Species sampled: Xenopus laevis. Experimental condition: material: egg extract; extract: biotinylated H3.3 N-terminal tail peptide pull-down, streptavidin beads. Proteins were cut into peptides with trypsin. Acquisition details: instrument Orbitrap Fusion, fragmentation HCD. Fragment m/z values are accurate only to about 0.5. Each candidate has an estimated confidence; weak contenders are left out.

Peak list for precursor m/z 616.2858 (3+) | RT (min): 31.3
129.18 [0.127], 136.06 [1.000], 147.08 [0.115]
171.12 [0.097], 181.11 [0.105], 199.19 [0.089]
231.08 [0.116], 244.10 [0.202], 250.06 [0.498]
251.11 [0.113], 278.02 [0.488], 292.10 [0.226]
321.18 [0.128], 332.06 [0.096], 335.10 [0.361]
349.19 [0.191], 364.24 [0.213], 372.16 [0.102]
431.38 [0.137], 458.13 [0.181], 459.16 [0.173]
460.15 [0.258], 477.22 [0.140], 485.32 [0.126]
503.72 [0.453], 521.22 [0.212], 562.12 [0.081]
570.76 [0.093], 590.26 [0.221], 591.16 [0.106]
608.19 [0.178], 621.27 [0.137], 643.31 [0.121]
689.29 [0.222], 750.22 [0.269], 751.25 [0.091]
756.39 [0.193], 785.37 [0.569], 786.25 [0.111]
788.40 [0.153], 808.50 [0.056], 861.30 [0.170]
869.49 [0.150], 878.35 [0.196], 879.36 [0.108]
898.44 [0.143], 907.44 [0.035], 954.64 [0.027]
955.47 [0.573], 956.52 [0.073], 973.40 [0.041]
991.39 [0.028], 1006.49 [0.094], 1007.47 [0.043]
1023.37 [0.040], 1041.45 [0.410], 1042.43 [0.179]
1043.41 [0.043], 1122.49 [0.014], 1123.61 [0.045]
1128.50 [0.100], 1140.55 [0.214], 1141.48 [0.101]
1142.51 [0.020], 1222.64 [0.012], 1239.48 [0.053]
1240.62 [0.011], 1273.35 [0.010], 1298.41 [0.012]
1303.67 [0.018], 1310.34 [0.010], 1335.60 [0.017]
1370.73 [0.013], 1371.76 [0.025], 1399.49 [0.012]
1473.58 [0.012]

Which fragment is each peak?
129.18 is y1-H2O, 136.06 is Imm-Y, 147.08 is y1, 321.18 is y3, 332.06 is b3-NH3, 349.19 is b3, 458.13 is y4, 460.15 is b4-NH3, 477.22 is b4, 485.32 is b8++, 521.22 is y8++, 570.76 is y9++, 590.26 is b5-H2O, 591.16 is b5-H2O isotope, 608.19 is b5, 621.27 is y5, 689.29 is b6-H2O, 750.22 is y6, 751.25 is y6 isotope, 788.40 is b7-H2O, 861.30 is y7-NH3, 878.35 is y7, 879.36 is y7 isotope, 1023.37 is y8-H2O, 1041.45 is y8, 1042.43 is y8 isotope, 1123.61 is y9-NH3, 1140.55 is y9, 1141.48 is y9 isotope, 1239.48 is y10, 1240.62 is y10 isotope, 1370.73 is y11, 1371.76 is b11-H2O

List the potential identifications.
QGYQMVVYQEYHSSK
Estimated confidence: secure

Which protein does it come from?
Vitellogenin-A2 (P18709), residues 1352 to 1366.

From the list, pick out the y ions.
y1, y3, y4, y5, y6, y7, y8, y9, y10 and y11.